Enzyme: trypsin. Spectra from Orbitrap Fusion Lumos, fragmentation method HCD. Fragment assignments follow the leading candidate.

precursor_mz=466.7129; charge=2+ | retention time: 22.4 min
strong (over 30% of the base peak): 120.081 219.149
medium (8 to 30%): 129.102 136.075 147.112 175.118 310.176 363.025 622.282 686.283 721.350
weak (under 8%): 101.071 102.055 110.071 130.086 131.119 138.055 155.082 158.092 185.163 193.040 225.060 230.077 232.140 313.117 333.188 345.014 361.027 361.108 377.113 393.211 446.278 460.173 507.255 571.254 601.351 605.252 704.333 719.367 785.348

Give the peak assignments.
147.112 y1
310.176 y2
571.254 y4
686.283 y5
785.348 y6
129.102 y1-H2O
130.086 y1-NH3
393.211 y3-CH4SO
507.255 y4-CH4SO
622.282 y5-CH4SO
721.350 y6-CH4SO
219.149 a2
230.077 internal DN
377.113 internal DNM[Oxidation]
120.081 imm. F
136.075 imm. Y

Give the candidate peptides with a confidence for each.
FVDNM[Oxidation]YK
Probability: 0.99
Other possibilities: n/a

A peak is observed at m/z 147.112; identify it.
mz=147.112; ion=y1; description=the last residue (K), charge 1+

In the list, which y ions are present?
y1, y2, y4, y5 and y6.